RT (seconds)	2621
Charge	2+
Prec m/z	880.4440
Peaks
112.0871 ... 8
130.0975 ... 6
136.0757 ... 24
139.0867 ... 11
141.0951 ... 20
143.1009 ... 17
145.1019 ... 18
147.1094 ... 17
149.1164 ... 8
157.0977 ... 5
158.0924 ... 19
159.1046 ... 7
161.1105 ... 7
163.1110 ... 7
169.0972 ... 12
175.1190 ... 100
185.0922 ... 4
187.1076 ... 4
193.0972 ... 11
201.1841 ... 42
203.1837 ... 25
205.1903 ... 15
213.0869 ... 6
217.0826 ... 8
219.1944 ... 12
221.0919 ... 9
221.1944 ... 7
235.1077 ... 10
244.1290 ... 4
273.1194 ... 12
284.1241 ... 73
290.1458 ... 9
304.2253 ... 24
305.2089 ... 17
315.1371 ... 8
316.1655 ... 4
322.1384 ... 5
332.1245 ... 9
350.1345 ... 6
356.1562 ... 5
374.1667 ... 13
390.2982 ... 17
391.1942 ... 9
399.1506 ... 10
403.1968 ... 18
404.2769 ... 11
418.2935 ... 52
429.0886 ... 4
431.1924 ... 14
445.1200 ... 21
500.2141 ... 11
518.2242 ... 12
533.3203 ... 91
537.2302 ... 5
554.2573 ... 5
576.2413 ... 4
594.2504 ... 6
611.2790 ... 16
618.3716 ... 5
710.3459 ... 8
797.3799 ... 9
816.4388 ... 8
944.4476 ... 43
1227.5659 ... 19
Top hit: (itraq8)-LDPADFSVGYTDR - secure, 99%
Modifications: an iTRAQ 8-plex tag on the N-terminus; Mass error: +0.2 ppm; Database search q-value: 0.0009; Protein: Leukocyte receptor cluster member 9 (Leng9, A0A8I5ZW03); Measured neutral mass: 1758.873 Da
Peak labels: 175.1190 y_1 | 533.3203 b_2 | 284.1241 internal DPA | 418.2935 b_1 | 944.4476 y_8 | 136.0757 Imm-Y | 158.0924 y_1-NH3 | 1227.5659 y_11 | 390.2982 a_1 | 305.2089 whole tag | 611.2790 y_5 | 431.1924 internal PADF | 374.1667 y_3-NH3 | 273.1194 y_2-NH3 | 169.0972 internal PA | 518.2242 internal PADFS | 193.0972 internal GY-CO | 235.1077 internal FS | 399.1506 internal DPAD | 221.0919 internal GY | 290.1458 y_2 | 797.3799 y_7 | 332.1245 internal DFS-H2O | 391.1942 y_3 | 217.0826 internal TD | 816.4388 b_5 | 112.0871 Imm-R-NH3 | 710.3459 y_6 | 350.1345 internal DFS | 594.2504 y_5-NH3 | 213.0869 internal DP | 554.2573 y_4 | 537.2302 y_4-NH3 | 157.0977 internal VG | 322.1384 internal GYT | 244.1290 internal SVG | 185.0922 internal DP-CO | 187.1076 internal SV

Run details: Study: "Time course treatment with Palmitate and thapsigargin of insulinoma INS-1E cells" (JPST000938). Source species: Rattus rattus. Peptides were generated by digestion with trypsin. Fragmentation: HCD; instrument: LTQ Orbitrap Velos.